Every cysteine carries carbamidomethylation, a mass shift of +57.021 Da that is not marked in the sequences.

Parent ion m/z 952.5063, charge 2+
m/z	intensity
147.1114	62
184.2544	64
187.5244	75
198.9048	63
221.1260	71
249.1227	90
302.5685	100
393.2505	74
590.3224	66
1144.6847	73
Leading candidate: FTGYQYGGRPLGITFVK (very likely)
Mods: none; Molecular formula: C91H134N22O23; Share of listed intensity explained: 50%; Bond coverage: 4 of 16; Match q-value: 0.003; Source protein: RRM domain-containing protein (ASPBRDRAFT_121603, A0A1L9UNF0); Residues: 444-460; Species: Aspergillus brasiliensis; Measured neutral mass: 1902.998 Da; Stretches of unproven order: F1-T2, G3-Y6, G7-T14, F15-V16
Ions assigned: 147.11 y1, 221.13 a2, 249.12 b2, 393.25 y3, 1144.68 y11

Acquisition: Source organism: Aspergillus brasiliensis CBS 101740. Experimental condition: strain: CBS 101740; material: conidia; treatment: pulsed light; dose: 1.24 J/cm2. Proteins were subjected to digestion with trypsin. Spectrometer: Q Exactive HF.